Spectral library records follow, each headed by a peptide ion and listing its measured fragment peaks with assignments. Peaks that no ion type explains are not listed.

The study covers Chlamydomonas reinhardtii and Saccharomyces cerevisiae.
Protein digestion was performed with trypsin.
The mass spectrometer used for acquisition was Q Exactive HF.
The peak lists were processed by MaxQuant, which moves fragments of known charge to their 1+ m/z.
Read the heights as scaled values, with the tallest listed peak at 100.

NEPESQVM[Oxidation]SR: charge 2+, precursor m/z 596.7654
84.04 7.7% <imm E-H2O>
87.06 9.1% <a1>
101.07 11.4% <imm Q>
102.06 15.3% <imm E>
158.09 4.7% <y1-NH3>
175.12 22.2% <y1>
216.10 35.4% <a2>
226.08 19.3% <b2-H2O>
244.09 21.6% <b2>
409.19 9.4% <y3>
508.26 10.2% <y4>
659.35 18.4% <y6-CH4SO>
723.34 45.8% <y6>
852.39 15.0% <y7>
885.45 61.3% <y8-CH4SO>
931.43 8.7% <y8-H2O>
949.44 100.0% <y8>
Assignment confidence: 0.99

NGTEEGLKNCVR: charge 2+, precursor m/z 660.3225
102.06 19.2% <imm E>
172.07 14.5% <b2>
175.12 100.0% <y1>
255.11 13.8% <b3-H2O>
273.12 10.2% <b3>
274.19 13.3% <y2>
491.24 25.4% <y4>
574.79 13.7% <y10++>
619.34 32.0% <y5>
789.44 54.3% <y7>
918.48 46.2% <y8>
1047.53 37.8% <y9>
1205.59 18.0% <y11>
Assignment confidence: 0.99